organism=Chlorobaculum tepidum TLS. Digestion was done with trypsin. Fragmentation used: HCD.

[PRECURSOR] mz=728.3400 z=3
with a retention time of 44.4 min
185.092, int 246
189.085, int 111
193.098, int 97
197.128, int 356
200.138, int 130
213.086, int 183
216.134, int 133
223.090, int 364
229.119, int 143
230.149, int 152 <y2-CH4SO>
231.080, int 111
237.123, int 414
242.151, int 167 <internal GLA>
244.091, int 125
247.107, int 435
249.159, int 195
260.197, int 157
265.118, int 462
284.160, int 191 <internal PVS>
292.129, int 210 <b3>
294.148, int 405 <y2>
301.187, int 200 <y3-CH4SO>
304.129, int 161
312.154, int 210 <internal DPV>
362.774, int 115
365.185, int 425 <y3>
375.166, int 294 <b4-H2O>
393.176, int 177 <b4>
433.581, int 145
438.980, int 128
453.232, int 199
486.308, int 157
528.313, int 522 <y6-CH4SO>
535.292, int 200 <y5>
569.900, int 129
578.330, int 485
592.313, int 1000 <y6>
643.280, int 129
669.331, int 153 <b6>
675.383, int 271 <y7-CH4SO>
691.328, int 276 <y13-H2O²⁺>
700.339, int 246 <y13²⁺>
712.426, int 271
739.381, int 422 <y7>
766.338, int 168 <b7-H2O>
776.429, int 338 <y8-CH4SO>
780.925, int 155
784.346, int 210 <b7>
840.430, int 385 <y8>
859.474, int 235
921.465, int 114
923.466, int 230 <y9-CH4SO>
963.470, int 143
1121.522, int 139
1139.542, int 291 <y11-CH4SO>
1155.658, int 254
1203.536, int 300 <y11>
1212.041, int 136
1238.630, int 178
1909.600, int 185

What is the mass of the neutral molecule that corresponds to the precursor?
2181.998 Da; that is (m/z − 1.00728) times 3.

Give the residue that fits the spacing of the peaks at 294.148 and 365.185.
The distance between the peaks is 71.037, which fits the residue mass of alanine (A), 71.037.

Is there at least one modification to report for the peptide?
Yes. Modification list: oxidation on M12 and oxidation on M19.

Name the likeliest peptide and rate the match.
1) AGYTYLDPVSEM[Oxidation]TFGGLAM[Oxidation]K (99%)